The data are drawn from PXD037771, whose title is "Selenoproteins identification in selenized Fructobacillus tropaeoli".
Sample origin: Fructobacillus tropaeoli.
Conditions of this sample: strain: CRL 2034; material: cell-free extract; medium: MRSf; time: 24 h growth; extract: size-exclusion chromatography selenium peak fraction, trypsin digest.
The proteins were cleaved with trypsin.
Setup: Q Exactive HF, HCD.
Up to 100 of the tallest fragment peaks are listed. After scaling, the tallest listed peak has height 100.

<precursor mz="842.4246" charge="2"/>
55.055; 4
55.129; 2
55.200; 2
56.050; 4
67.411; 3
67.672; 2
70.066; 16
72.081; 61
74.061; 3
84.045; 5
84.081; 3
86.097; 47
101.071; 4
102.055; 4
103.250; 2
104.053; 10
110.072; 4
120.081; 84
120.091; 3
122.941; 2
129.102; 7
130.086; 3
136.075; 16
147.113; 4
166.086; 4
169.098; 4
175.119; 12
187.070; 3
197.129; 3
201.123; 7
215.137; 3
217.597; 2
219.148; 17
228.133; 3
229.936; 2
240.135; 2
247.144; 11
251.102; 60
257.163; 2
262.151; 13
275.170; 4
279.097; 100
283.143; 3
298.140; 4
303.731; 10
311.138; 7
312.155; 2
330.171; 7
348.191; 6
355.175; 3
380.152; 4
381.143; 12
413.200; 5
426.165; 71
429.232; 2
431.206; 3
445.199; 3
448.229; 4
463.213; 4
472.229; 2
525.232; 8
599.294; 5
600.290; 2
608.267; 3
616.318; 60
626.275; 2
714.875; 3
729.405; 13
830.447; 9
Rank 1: DYFVTDLTLPAWSR
Probability correct: 0.99
Modifications: none
Molecular formula: C79H114N18O23
Theoretical neutral mass: 1682.8304 Da
Share of listed intensity explained: 82%
Protein match: Probable 2-(5''-triphosphoribosyl)-3'-dephosphocoenzyme-A synthase (citXG, A0A3F3H666)
Precursor neutral mass: 1682.835 Da
Order not fixed by the main ion series: D1-Y2, D6-L7, P10-A11
Assigned peaks: 70.066 imm. P, 72.081 imm. V, 74.061 imm. T, 86.097 imm. L/I, 120.081 imm. F, 136.075 imm. Y, 169.098 PA internal, 175.119 y1, 197.129 LT-H2O internal, 201.123 VT internal, 215.137 LT internal, 219.148 FV-CO internal, 247.144 FV internal, 251.102 a2, 262.151 y2, 279.097 b2, 283.143 YF-CO internal, 311.138 YF internal, 348.191 FVT internal, 355.175 PAW internal, 426.165 b3, 429.232 VTDL internal, 431.206 y3-NH3, 448.229 y3, 525.232 b4, 599.294 y5-NH3, 608.267 b5-H2O, 616.318 y5, 626.275 b5, 729.405 y6, 830.447 y7